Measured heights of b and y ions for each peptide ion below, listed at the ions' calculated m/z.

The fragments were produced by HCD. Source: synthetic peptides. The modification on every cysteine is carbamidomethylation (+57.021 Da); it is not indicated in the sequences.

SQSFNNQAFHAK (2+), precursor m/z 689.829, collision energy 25
147.11	16	y1
216.10	90	b2
218.15	26	y2
303.13	27	b3
355.21	26	y3
502.28	23	y4
538.77	14	y9++
564.24	9	b5
573.31	26	y5
582.28	72	y10++
701.37	10	y6
815.42	31	y7
877.38	10	b8
929.46	46	y8
1076.53	43	y9
1161.51	12	b10
1163.56	100	y10

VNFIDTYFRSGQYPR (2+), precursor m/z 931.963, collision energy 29
175.12	8	y1
214.12	17	b2
272.17	7	y2
361.19	13	b3
435.24	2	y3
587.29	3	y9++
620.32	3	y5
637.82	100	y10++
695.33	3	y11++
707.35	9	y6
825.41	4	y13++
882.43	2	y14++
1156.58	8	b9
1591.75	4	b13

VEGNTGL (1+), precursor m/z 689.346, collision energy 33
132.10	9	y1
189.12	9	y2
229.12	100	b2
286.14	29	b3
290.17	37	y3
400.18	46	b4
404.21	8	y4
461.24	10	y5
501.23	31	b5
558.25	14	b6

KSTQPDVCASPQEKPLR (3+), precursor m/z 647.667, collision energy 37
175.12	18	y1
216.13	5	b2
288.20	2	y2
317.18	2	b3
329.16	2	b6++
378.70	3	b7++
385.26	40	y3
385.73	2	y6++
434.26	42	y7++
445.24	13	b4
458.71	2	b8++
477.77	7	y8++
494.23	1	b9++
513.35	35	y4
537.75	1	b10++
593.31	5	y10++
642.39	33	y5
642.84	5	y11++
657.32	23	b6
700.35	2	y12++
748.88	16	y13++
756.39	27	b7
770.45	25	y6
827.40	2	b15++
867.50	100	y7
916.42	10	b8
954.54	29	y8
987.46	7	b9
1025.57	22	y9
1074.49	6	b10
1185.60	17	y10
1284.67	4	y11
1399.70	3	y12
1496.75	6	y13

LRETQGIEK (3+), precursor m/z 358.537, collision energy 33
147.11	100	y1
200.12	5	b3++
250.65	5	b4++
270.19	61	b2
276.16	84	y2
389.24	16	y3
399.24	48	b3
446.26	95	y4
480.76	5	y8++
500.28	50	b4
574.32	4	y5
628.34	5	b5
685.36	20	b6

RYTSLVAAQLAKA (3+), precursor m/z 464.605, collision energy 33
218.15	19	y2
265.67	2	y5++
289.19	14	y3
301.19	2	y6++
360.71	3	b6++
396.22	4	b7++
402.27	16	y4
421.22	2	b3
431.74	2	b8++
508.25	33	b4
530.33	10	y5
601.37	19	y6
621.34	100	b5
672.40	30	y7
720.40	33	b6
771.47	5	y8
791.44	15	b7
862.48	4	b8
990.54	3	b9

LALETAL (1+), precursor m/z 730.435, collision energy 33
132.10	10	y1
185.13	100	b2
203.14	21	y2
298.21	47	b3
304.19	14	y3
427.26	28	b4
433.23	9	y4
528.30	34	b5
599.34	13	b6

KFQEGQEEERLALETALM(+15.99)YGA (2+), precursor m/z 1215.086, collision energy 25
276.17	3	b2
310.14	3	y3
404.23	7	b3
457.18	24	y4
533.27	14	b4
570.26	16	y5
641.30	9	y6
718.35	4	b6
742.34	20	y7
844.42	4	b14++
847.39	7	b7
871.39	12	y8
894.94	5	b15++
930.46	20	b16++
976.44	7	b8
984.47	7	y9
987.00	56	b17++
1055.51	5	y10
1060.52	100	b18++
1077.50	8	y19++
1105.48	7	b9
1142.05	93	b19++
1151.04	12	y20++
1170.56	44	b20++
1445.70	9	b12

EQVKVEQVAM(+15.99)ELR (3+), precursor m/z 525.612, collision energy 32
175.12	17	y1
258.11	14	b2
282.64	2	y4++
288.20	30	y2
318.16	13	y5++
367.70	3	y6++
417.25	26	y3
485.27	16	b4
564.28	54	y4
584.34	14	b5
609.83	9	y10++
635.32	100	y5
659.36	14	y11++
713.38	4	b6
734.39	27	y6
862.45	4	y7
991.49	3	y8
1090.56	8	y9

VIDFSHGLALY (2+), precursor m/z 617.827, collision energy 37
182.08	100	y1
213.16	31	b2
295.17	24	y2
328.19	16	b3
378.69	3	b7++
475.26	2	b4
562.29	3	b5
673.37	8	y6
699.35	9	b6
756.37	44	b7
760.40	3	y7
869.45	40	b8
907.47	2	y8
940.49	40	b9
1022.49	8	y9
1053.57	3	b10
1135.58	2	y10

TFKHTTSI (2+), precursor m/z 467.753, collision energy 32
110.07	30	immonium H
132.10	69	y1
219.13	100	y2
249.12	30	b2
402.21	21	b7++
417.23	32	y7++
514.28	13	b4
558.29	21	y5
615.32	34	b5
686.38	84	y6
716.37	20	b6
803.40	21	b7
833.45	20	y7

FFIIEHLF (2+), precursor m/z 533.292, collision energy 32
166.09	21	y1
295.14	100	b2
416.23	83	y3
545.27	38	y4
658.36	54	y5
771.44	77	y6
918.51	20	y7